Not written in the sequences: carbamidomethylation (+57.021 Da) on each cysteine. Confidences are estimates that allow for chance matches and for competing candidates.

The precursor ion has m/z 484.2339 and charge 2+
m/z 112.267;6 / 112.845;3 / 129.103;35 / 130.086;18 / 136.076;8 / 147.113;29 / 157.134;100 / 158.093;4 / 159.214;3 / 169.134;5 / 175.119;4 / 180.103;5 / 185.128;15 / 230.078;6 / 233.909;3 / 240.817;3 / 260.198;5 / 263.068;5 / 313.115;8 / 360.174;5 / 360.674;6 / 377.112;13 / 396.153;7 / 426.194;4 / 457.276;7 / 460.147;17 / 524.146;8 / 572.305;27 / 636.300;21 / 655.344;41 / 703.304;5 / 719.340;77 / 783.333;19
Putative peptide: ALM[Oxidation]DNM[Oxidation]IK
Posterior probability: 0.99
Modified residues: oxidation on M3 and oxidation on M6; Mass error: +1.9 ppm; Explained intensity: 72%; Precursor neutral mass: 966.453 Da
Assignments: 147.11 y1, 260.20 y2, 636.30 y5, 783.33 y6, 185.13 b2, 129.10 y1-H2O, 130.09 y1-NH3, 457.28 y4-CH4SO, 572.31 y5-CH4SO, 719.34 y6-CH4SO, 157.13 a2, 377.11 int. M[Oxidation]DN, 524.15 int. M[Oxidation]DNM[Oxidation]

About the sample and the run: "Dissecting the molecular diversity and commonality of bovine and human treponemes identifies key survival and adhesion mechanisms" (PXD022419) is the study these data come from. Experimental condition: organism: Treponema pedis; material: cell pellet. The digest was prepared with trypsin. Acquisition was done on Q Exactive.